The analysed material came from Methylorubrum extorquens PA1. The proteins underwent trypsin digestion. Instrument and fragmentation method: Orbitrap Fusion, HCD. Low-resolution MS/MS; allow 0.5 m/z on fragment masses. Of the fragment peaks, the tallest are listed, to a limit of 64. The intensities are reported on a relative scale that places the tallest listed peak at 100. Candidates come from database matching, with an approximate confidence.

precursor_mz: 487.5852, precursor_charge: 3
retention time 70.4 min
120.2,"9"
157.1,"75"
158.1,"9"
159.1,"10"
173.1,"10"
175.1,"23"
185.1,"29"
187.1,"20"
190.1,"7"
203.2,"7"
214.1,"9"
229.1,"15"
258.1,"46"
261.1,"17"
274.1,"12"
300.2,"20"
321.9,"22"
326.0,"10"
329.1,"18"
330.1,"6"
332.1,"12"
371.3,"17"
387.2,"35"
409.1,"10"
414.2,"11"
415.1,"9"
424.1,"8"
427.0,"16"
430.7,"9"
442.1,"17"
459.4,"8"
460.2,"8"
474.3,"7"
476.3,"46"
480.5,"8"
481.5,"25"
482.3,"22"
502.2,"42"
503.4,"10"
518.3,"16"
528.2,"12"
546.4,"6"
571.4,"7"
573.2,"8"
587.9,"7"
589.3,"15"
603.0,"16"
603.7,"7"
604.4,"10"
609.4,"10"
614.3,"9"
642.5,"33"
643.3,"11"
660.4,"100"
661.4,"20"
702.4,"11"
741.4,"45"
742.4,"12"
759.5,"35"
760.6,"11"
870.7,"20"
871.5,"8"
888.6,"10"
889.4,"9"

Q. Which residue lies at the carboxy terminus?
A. That is arginine (R).

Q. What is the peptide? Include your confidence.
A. ALDAAMEVGTDLVR - 99%

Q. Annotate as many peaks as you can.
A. 157.1 a2 or y1-H2O, 175.1 y1, 185.1 b2, 274.1 y2, 300.2 b3, 371.3 b4 or y7-H2O++, 387.2 y3, 424.1 b5-H2O, 442.1 b5, 480.5 b10++, 502.2 y4, 503.4 y4 iso1, 573.2 b6, 660.4 y6, 661.4 y6 iso1, 702.4 b7, 759.5 y7, 760.6 y7 iso1, 888.6 y8

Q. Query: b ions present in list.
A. b2, b3, b5, b6, b7 and b10.